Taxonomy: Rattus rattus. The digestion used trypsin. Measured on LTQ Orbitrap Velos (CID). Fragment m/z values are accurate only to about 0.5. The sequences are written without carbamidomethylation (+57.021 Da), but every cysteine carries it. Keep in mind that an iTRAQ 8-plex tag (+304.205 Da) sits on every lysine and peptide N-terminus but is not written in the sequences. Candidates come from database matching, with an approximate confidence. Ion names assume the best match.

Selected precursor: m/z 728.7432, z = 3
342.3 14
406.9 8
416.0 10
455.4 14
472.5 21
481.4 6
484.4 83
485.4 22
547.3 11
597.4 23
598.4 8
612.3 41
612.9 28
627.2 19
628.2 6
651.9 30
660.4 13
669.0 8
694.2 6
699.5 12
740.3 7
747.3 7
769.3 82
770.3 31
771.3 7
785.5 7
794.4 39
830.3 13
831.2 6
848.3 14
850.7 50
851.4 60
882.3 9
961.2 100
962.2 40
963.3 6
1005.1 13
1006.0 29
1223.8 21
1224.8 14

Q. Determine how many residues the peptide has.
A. 17 residues in total.

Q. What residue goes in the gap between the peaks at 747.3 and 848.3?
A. The match is threonine (T): gap 101.0, residue mass 101.0.

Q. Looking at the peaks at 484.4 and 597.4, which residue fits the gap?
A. The gap equals 113.0 and corresponds to leucine or isoleucine (L/I), which has a residue mass of 113.1.

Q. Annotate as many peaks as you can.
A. 484.4 y4; 597.4 y5; 769.3 y7; 1223.8 y11; 612.3 y11(2+); 669.0 y12(2+); 547.3 b2; 660.4 b3; 747.3 b4; 848.3 b5; 481.4 b6(2+); 651.9 b9(2+); 794.4 b12(2+); 851.4 b13(2+); 1006.0 b16(2+); 699.5 b10-H2O(2+); 785.5 b12-H2O(2+); 485.4 y4 isotope; 598.4 y5 isotope; 770.3 y7 isotope; 1224.8 y11 isotope

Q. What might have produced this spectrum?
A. NQLSTLPDELGDLPLVR
P(correct): 99%